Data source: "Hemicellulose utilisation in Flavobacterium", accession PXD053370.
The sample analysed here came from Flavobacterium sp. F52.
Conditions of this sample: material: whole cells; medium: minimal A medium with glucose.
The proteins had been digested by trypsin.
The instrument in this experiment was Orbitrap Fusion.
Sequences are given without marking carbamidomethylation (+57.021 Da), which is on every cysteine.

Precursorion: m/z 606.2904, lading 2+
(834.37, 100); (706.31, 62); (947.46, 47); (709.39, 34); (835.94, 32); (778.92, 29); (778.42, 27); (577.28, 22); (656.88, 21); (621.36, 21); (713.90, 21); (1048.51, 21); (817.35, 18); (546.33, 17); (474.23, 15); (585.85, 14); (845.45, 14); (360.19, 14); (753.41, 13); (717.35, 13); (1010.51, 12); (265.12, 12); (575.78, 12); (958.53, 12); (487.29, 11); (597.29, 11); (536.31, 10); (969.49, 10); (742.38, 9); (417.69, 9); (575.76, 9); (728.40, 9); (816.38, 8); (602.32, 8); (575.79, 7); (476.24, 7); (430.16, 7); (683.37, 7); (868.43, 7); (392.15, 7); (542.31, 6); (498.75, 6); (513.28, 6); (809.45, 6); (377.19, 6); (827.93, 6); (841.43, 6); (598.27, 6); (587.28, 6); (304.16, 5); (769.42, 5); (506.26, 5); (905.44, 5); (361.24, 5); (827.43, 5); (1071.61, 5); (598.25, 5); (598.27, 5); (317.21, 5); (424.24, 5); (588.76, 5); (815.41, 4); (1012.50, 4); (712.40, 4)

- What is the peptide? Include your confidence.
  YTIQECIER, probability 99%

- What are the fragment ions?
  - b2, 265.12
- y2, 304.16
- b3-H2O, 360.19
- y6 2+, 417.69
- y7 2+, 474.23
- b4, 506.26
- y4, 577.28
- precursor-H2O 2+, 597.29
- y5, 706.31
- y6-NH3, 817.35
- y6, 834.37
- y7, 947.46
- y8, 1048.51

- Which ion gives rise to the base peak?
  The peak at m/z 834.37 comes from y6, that is, the last 6 residues (QECIER), charge 1+.

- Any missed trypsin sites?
  No missed cleavages.